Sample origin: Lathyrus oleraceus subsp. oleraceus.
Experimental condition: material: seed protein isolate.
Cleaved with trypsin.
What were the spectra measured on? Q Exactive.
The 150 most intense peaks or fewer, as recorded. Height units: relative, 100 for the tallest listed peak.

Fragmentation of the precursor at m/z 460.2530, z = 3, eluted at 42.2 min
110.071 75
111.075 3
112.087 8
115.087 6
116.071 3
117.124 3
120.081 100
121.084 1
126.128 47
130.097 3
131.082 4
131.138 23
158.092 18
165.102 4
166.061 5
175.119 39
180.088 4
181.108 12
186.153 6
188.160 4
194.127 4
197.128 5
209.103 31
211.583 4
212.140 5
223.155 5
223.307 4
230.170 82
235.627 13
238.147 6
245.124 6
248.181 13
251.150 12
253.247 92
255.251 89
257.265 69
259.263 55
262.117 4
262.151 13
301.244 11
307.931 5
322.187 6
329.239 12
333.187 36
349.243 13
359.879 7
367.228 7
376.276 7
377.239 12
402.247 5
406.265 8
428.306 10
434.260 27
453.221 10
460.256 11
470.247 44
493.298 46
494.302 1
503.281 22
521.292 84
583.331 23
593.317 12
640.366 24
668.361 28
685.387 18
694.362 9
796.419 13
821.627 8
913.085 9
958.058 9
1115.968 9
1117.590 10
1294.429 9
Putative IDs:
1. [+229.1629]-FGSFQIHASR - 99%
PTMs: a TMT 6/10/11-plex tag on the N-terminus | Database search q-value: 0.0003 | Observed mass: 1377.737 Da | Order taken from the database: none
Peaks accounted for:
m/z 110.071: H immonium
m/z 111.075: H immonium isotope
m/z 112.087: R-NH3 immonium
m/z 120.081: F immonium
m/z 121.084: F immonium isotope
m/z 126.128: reporter
m/z 131.138: reporter
m/z 158.092: y1-NH3
m/z 175.119: y1
m/z 181.108: int HA-CO
m/z 209.103: int HA
m/z 223.155: int IH-CO
m/z 230.170: tag ion
m/z 235.627: y4^2
m/z 245.124: y2-NH3
m/z 251.150: int IH
m/z 262.151: y2
m/z 322.187: int IHA
m/z 333.187: y3
m/z 349.243: a1
m/z 377.239: b1
m/z 406.265: a2
m/z 434.260: b2
m/z 453.221: y4-NH3
m/z 470.247: y4
m/z 493.298: a3
m/z 494.302: a3 isotope
m/z 503.281: b3-H2O
m/z 521.292: b3
m/z 583.331: y5
m/z 640.366: a4
m/z 668.361: b4
m/z 694.362: y6-NH3
m/z 796.419: b5
m/z 1117.590: b8